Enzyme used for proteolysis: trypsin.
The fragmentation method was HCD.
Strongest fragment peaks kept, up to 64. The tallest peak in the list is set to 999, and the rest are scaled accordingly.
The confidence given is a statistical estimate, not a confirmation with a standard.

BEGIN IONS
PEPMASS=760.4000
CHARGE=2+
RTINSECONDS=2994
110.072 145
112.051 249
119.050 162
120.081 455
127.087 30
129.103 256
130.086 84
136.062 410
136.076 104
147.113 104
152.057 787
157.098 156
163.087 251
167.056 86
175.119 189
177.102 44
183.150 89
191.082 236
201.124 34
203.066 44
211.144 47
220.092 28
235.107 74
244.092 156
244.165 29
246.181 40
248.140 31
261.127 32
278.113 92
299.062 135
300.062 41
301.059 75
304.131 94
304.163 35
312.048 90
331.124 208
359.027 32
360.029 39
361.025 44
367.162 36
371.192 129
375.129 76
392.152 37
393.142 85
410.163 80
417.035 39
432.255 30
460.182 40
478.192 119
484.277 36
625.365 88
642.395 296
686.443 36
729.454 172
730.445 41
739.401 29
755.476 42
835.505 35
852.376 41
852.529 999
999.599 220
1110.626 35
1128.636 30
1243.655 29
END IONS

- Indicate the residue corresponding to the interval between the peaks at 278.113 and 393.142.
  gap=115.029; residue=aspartate (D); residue mass=115.027

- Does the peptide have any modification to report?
  Yes, the peptide has carbamylation on the N-terminus.

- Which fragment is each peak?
  y1 = 175.119 | y2 = 304.163 | y3 = 432.255 | y5 = 642.395 | y6 = 755.476 | y7 = 852.529 | y8 = 999.599 | b1 = 191.082 | b2 = 278.113 | b3 = 393.142 | y5-NH3 = 625.365 | y7-NH3 = 835.505 | y9-NH3 = 1110.626 | b3-H2O = 375.129 | a1 = 163.087 | int SDQ = 331.124 | int SDQF = 478.192 | imm. F = 120.081

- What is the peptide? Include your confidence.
  [+43.0058]-FSDQFPLPLKER (0.99)